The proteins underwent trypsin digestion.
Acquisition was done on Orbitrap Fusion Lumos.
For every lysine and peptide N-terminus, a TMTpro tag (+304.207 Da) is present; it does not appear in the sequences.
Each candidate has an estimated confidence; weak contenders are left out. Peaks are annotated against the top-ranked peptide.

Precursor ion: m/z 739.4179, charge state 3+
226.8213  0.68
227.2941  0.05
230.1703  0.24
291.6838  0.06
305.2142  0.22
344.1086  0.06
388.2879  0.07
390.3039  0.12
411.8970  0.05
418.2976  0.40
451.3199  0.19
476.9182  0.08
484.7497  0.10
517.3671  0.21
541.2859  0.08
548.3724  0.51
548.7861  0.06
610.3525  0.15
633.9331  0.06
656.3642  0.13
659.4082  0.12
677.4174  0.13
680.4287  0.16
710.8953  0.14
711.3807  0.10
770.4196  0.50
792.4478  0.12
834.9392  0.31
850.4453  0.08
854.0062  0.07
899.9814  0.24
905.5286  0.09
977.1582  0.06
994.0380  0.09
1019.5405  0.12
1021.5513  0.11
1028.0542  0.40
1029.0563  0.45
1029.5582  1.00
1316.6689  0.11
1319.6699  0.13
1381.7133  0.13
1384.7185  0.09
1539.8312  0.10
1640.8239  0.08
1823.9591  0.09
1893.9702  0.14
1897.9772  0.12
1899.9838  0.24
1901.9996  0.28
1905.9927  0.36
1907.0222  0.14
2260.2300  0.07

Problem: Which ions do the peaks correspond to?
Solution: 451.3199 y1 +K | 548.3724 y2 +P | 677.4174 y3 +E | 792.4478 y4 +D | 905.5286 y5 +I | 610.3525 y8^2 +TGR | 850.4453 y12^2 | 899.9814 y13^2 +V | 418.2976 b1 +L | 517.3671 b2 +V | 680.4287 b3 +Y | 656.3642 b9^2 | 1539.8312 b11 +ID | 770.4196 b11^2 | 834.9392 b12^2 +E | 659.4082 y3-H2O | 390.3039 a1 | 305.2142 tag ion

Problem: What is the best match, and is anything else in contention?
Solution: {"LVYSTETGRIDEPK": "firm, 99%"}

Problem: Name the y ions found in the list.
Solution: y1, y2, y3, y4, y5, y8, y12 and y13.